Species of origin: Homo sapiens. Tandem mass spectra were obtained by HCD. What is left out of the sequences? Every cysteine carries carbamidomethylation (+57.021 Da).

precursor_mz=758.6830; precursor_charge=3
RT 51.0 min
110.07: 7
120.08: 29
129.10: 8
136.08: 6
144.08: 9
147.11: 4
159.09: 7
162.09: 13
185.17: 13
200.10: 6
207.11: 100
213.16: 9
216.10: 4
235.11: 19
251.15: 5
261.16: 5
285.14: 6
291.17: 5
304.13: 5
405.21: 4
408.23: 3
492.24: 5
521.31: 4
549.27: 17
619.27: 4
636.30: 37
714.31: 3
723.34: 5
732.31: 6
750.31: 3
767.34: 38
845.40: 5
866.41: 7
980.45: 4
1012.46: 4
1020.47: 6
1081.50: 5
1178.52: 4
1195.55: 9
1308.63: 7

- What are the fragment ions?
  110.07 immonium H | 120.08 immonium F | 129.10 y1-H2O | 147.11 y1 | 159.09 immonium W | 207.11 a2 | 216.10 internal NT | 235.11 b2 | 251.15 internal HL | 285.14 internal FH | 291.17 y3 | 304.13 b3-H2O | 405.21 y4 | 492.24 y5 | 549.27 y6 | 619.27 y7-NH3 | 636.30 y7 | 723.34 y14++ | 750.31 y8-NH3 | 767.34 y8 | 866.41 y9 | 980.45 y10 | 1020.47 y19++ | 1081.50 y11 | 1178.52 y12-NH3 | 1195.55 y12 | 1308.63 y13

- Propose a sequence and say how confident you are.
  SFSSSWFHLNTNVMSGSNGSK
How sure: 0.99

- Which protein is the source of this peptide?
  ADP-ribose pyrophosphatase, mitochondrial (NUDT9, Q9BW91), residues 38 to 58.

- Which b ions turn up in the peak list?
  b2.

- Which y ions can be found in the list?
  y1, y3, y4, y5, y6, y7, y8, y9, y10, y11, y12, y13, y14 and y19.